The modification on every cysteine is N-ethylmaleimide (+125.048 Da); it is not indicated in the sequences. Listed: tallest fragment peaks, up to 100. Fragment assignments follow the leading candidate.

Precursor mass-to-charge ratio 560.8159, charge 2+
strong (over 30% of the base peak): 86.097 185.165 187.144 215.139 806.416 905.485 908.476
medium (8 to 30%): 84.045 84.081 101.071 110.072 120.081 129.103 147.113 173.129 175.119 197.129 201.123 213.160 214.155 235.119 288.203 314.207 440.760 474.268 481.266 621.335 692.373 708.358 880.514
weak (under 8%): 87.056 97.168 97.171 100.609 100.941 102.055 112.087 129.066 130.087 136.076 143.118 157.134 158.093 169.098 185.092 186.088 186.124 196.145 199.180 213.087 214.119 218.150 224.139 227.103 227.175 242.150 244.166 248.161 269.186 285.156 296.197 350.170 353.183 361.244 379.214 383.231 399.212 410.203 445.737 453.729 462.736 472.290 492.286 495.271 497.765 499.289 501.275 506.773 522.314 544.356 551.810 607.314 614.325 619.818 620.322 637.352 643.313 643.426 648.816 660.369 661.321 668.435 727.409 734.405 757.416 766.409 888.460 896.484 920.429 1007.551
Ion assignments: Imm-L/I at 86.097, a2 at 185.165, y8 at 908.476, b2 at 213.160, y6 at 708.358, y1-H2O at 129.103, Imm-K-NH3 at 84.081, y1 at 147.113, b3 at 314.207, y1-NH3 at 130.087, parent-H2O^2+ at 551.810, y9-H2O^2+ at 495.271, y2 at 248.161, y4 at 492.286, b3-H2O at 296.197, y9 at 1007.551, y3 at 361.244, y8-H2O^2+ at 445.737, y5 at 607.314
Matches:
- LVTVTDMLTK, probability 99%
PTMs: none | Elemental formula: C49H89N11O16S | Mass error: -3.3 ppm | Share of listed intensity explained: 36%
Likely also present: TLVNAFGELR/2 at m/z 560.31, with y1 at 175.119, b2 at 215.139, y2 at 288.203, y4 at 474.268, b5 at 499.289, y5 at 621.335, y6 at 692.373, y7 at 806.416, y8 at 905.485

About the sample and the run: Source organism: Drosophila melanogaster. Experimental condition: strain: S2R+; material: cells; genotype: control knockdown (lacZ dsRNA). Digestion: trypsin. Mass spectrometer Q Exactive Plus, fragmentation HCD.